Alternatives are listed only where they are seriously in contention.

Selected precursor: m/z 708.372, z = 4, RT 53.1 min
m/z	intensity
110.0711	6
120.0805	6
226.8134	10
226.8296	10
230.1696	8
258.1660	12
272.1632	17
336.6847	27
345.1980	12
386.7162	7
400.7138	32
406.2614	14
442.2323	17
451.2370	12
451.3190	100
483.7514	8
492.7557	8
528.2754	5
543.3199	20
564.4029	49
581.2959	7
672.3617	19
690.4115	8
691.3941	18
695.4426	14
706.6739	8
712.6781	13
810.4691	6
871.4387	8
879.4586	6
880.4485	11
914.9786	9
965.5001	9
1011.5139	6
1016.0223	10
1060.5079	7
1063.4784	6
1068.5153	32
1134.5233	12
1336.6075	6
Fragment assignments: 110.0711 is imm H, 120.0805 is imm F, 272.1632 is b2(2+), 336.6847 is b3(2+), 400.7138 is b4(2+), 406.2614 is b1, 442.2323 is b5-18(2+), 451.2370 is b5(2+), 451.3190 is y1, 492.7557 is b6-18(2+), 528.2754 is b7-18(2+), 543.3199 is b2, 564.4029 is y2, 672.3617 is b3, 695.4426 is y3, 712.6781 is b16(3+), 810.4691 is y4, 871.4387 is b13-18(2+), 879.4586 is y12(2+), 880.4485 is b13(2+), 914.9786 is y13(2+), 965.5001 is y14(2+), 1016.0223 is y15(2+), 1068.5153 is b16(2+)
Candidates:
  [+304.2071]-THEQTTAAERQTTFNDMIK[+304.2071] | very strong
Chemical formula: C108[13C]14H198N30[15N]4O40S | Bonds covered: 12 of 18 | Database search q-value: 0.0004 | Measured neutral mass: 2829.459 Da | Stretches of unproven order: A8-T13, F14-N15

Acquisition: The peptides result from digestion with trypsin. Note that the instrument was Orbitrap Fusion Lumos.